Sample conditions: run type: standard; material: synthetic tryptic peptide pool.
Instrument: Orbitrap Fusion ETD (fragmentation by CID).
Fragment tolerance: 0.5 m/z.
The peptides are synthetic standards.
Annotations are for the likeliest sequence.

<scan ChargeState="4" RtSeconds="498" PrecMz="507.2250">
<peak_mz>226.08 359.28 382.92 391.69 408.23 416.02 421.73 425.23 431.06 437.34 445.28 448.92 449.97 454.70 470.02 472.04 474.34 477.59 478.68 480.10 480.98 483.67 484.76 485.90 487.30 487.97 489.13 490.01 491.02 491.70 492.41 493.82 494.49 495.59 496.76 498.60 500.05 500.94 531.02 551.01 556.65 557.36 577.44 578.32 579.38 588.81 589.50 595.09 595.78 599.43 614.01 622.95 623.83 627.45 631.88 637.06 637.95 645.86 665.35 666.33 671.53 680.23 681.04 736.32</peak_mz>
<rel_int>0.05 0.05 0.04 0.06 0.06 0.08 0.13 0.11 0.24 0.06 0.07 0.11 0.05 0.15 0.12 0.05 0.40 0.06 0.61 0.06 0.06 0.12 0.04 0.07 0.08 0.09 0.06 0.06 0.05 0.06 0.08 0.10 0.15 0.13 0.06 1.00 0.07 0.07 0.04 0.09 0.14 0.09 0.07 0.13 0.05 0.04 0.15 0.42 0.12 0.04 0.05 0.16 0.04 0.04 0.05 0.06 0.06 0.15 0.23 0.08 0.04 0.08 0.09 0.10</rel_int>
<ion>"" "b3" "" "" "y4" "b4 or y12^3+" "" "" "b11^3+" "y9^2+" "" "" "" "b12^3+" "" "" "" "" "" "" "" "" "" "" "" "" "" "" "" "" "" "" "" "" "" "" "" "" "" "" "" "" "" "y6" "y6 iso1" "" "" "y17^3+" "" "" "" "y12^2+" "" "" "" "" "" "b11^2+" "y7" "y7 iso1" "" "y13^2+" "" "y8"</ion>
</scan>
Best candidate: DKDGNHDNQEHASGISSSK
Confidence: near certain
Alternative assignments: none in contention
Mods: none | Chemical formula: C79H124N28O35 | Monoisotopic mass: 2024.8784 Da | Backbone bonds with an ion: 9 of 18 | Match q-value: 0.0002 | Measured neutral mass: 2024.871 Da | Specificity: one end was not made by the enzyme | Residues whose order the peaks leave open: D1-K2, G4-H6, N8-E10, G14-I15, S16-K19